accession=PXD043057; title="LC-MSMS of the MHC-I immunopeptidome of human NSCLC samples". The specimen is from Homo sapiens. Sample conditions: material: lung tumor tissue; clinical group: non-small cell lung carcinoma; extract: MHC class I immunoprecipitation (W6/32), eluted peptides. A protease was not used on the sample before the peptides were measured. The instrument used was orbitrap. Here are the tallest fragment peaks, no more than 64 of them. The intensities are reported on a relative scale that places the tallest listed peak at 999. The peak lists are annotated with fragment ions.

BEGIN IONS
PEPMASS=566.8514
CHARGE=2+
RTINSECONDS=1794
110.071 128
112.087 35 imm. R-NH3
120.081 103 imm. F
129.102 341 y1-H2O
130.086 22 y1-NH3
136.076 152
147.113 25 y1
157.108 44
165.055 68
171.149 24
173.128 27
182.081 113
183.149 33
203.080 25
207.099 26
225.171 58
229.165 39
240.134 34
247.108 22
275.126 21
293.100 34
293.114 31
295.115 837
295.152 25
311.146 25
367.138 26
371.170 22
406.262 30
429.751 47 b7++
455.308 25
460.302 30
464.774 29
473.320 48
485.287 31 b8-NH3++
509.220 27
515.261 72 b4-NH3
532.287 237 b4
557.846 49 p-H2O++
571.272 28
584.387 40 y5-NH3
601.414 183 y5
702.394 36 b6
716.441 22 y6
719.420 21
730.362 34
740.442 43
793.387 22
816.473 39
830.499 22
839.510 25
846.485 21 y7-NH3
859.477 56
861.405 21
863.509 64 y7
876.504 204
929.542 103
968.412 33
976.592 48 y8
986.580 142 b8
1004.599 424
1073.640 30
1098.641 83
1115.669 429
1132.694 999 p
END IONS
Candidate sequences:
  RIFDLGRKK 0.99
Molecular formula: C51H89N17O12
Calculated monoisotopic mass: 1131.6877 Da
Matched intensity: 41%
Cleavages seen: 7 of 8
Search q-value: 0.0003
Neutral mass: 1131.688 Da